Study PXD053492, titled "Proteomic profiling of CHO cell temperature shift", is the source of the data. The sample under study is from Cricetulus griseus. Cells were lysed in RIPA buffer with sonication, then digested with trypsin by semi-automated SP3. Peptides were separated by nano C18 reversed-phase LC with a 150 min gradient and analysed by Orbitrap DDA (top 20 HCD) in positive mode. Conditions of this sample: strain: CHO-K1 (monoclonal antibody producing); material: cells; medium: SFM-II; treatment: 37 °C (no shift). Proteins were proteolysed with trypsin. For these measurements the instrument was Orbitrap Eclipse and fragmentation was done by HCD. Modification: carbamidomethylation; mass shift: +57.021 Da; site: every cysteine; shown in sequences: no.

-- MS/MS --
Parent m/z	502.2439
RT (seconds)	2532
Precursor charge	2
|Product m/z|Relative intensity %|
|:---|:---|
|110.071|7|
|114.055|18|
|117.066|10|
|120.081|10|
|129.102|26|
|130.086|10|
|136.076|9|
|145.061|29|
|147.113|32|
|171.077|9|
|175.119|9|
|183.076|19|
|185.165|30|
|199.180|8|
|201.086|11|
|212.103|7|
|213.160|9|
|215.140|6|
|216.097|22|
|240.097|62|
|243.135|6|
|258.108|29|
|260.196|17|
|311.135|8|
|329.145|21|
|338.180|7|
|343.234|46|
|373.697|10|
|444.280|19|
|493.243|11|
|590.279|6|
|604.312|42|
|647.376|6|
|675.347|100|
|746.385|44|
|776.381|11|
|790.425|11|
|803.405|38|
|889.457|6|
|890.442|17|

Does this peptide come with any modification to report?
Yes, the peptide bears acetylation on the N-terminus.

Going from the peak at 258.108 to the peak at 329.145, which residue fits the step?
A difference of 71.037 is observed; it matches alanine (A), residue mass 71.037.

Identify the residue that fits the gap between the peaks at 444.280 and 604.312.
The distance between the peaks is 160.032, which fits the residue mass of cysteine (C) with carbamidomethylation, 160.031.

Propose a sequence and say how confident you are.
(ac)-ASGAACTPVK
Certainty: 0.99
Not ruled out: -

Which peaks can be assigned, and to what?
- y1, 147.11
- y3, 343.23
- y4, 444.28
- y5, 604.31
- y6, 675.35
- y6 2+, 338.18
- y7, 746.39
- y7 2+, 373.70
- y8, 803.41
- y9, 890.44
- b1, 114.06
- b2, 201.09
- b3, 258.11
- b4, 329.15
- y1-H2O, 129.10
- y1-NH3, 130.09
- b2-H2O, 183.08
- b3-H2O, 240.10
- b4-H2O, 311.14
- precursor-H2O 2+, 493.24
- internal SG-CO, 117.07
- internal SG, 145.06
- internal SGA, 216.10

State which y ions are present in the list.
y1, y3, y4, y5, y6, y7, y8 and y9.